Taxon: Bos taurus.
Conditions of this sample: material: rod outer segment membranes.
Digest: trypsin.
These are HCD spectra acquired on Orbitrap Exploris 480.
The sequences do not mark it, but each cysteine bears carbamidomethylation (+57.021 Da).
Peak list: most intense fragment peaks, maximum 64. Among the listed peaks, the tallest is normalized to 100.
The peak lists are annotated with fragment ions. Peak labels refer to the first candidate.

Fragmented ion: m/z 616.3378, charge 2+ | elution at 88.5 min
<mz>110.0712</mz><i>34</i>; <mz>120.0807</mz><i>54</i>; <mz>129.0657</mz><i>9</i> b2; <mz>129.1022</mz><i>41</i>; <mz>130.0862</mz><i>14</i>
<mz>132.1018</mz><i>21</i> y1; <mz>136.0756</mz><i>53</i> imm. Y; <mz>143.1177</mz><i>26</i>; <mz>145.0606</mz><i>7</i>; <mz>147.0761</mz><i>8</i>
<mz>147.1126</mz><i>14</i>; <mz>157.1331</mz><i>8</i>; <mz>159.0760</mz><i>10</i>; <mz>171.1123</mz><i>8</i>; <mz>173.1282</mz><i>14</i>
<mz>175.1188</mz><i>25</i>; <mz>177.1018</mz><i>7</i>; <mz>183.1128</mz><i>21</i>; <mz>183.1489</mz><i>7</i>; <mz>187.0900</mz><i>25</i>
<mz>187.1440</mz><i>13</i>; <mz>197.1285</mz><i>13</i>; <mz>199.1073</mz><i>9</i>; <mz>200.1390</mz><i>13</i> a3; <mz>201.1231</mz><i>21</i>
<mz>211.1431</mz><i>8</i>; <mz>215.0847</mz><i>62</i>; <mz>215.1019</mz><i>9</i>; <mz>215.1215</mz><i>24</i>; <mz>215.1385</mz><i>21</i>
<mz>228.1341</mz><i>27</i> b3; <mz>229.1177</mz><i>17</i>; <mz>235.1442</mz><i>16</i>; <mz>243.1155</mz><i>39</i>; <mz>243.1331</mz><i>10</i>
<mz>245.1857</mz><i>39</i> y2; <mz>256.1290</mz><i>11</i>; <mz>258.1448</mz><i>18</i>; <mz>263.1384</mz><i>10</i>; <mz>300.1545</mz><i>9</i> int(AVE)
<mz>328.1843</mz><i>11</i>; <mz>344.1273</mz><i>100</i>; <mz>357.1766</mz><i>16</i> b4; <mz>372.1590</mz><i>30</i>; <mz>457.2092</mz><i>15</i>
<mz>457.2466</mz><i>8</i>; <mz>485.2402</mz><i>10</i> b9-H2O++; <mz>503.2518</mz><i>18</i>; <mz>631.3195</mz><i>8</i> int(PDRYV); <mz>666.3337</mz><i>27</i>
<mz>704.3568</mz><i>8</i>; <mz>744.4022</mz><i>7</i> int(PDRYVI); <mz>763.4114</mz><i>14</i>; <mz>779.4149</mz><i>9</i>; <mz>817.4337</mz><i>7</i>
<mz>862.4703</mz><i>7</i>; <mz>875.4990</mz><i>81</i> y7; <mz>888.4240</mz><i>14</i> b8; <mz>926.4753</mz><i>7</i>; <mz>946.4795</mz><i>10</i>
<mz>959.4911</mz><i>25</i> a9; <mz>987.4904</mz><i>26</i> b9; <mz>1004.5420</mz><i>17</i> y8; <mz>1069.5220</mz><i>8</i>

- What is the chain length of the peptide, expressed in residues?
  11 residues in total.

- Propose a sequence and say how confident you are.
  {"GAVEPDRYVIL": "99%"}

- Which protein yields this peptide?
  glutamate carboxypeptidase II (FOLH1, F1MUP1), residues 368 to 378.

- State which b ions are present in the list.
  b2, b3, b4, b8 and b9.

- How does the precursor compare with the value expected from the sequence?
  Calculated m/z: 616.3377; error: +0.2 ppm.